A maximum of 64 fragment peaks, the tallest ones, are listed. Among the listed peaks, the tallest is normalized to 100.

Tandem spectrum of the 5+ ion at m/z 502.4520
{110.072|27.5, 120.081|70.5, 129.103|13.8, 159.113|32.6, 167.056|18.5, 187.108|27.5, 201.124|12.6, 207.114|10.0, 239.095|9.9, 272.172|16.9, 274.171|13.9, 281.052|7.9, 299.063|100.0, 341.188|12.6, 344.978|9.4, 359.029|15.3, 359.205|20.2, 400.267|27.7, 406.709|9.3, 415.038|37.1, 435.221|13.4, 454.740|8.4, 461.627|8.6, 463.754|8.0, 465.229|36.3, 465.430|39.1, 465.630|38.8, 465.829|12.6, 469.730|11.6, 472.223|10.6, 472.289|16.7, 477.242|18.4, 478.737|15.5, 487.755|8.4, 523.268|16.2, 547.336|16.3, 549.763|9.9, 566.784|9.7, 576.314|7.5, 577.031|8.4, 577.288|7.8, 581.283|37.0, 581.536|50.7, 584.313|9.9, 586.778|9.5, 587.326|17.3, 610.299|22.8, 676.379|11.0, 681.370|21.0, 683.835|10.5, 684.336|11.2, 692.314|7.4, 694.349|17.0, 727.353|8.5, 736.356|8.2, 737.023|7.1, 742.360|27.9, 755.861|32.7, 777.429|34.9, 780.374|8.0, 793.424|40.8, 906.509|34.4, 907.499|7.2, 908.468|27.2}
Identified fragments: 110.072 [Imm-H], 120.081 [Imm-F], 129.103 [y1-H2O], 159.113 [a2], 187.108 [b2], 274.171 [y4++], 400.267 [y3], 454.740 [y7++], 465.229 [y21^5], 465.430 [y21^5 isotope], 465.630 [y21^5 2nd isotope], 465.829 [y21^5 3rd isotope], 523.268 [y8++], 547.336 [y4], 566.784 [y9++], 610.299 [y10++], 676.379 [y5], 683.835 [y11++], 684.336 [y11++ isotope], 727.353 [y12++], 742.360 [y20+++], 755.861 [y13++], 777.429 [y6], 908.468 [y7]
Peptide: VSPGTRPTAMGSFSSHMTEFPRK
Confidence in the match: 99%
Formula: C108H170N32O33S2 | Monoisotopic mass: 2507.2049 Da | Mass error: +7.4 ppm | Intensity explained: 45% | Cleavages seen: 13 of 22 | Taxon: Homo sapiens | Neutral mass: 2507.224 Da | Stretches of unproven order: V1-S2, G4-M10, P21-K23

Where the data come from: In terms of species, the sample is from Homo sapiens. For digestion, trypsin was used. Fragmentation method: HCD.